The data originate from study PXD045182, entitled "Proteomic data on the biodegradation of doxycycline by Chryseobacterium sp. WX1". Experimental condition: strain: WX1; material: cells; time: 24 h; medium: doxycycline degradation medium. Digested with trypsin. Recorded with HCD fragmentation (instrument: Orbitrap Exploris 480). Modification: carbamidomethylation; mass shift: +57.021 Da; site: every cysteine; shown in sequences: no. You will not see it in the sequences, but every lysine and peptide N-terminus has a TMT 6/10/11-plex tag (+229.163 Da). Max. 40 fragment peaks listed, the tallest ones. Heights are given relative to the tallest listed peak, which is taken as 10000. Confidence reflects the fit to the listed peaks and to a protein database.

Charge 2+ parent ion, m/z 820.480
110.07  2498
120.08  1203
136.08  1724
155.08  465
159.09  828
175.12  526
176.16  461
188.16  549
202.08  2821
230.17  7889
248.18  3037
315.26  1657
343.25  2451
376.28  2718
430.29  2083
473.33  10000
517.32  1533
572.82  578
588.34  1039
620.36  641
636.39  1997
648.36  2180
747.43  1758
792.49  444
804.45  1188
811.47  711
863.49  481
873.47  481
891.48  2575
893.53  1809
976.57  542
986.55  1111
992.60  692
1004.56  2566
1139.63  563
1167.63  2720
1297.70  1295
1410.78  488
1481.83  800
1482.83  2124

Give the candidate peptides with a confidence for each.
ISSMVGSLYPK
Estimated confidence: very high, 99%

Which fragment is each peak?
y1 (376.28) | y2 (473.33) | y3 (636.39) | y6 (893.53) | y7 (992.60) | y10 (1297.70) | b1 (343.25) | b2 (430.29) | b3 (517.32) | b4 (648.36) | b5 (747.43) | b6 (804.45) | b7 (891.48) | b8 (1004.56) | b9 (1167.63) | b7-H2O (873.47) | b8-H2O (986.55) | a1 (315.26) | a4 (620.36) | a7 (863.49) | a8 (976.57) | a9 (1139.63) | precursor-H2O++ (811.47) | imm Y (136.08) | whole tag (230.17)

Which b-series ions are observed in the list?
b1, b2, b3, b4, b5, b6, b7, b8 and b9.

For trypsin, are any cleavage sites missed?
None.

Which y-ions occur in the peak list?
y1, y2, y3, y6, y7 and y10.

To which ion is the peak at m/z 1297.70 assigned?
The peak at m/z 1297.70 comes from y10, that is, the last 10 residues (SSMVGSLYPK), charge 1+.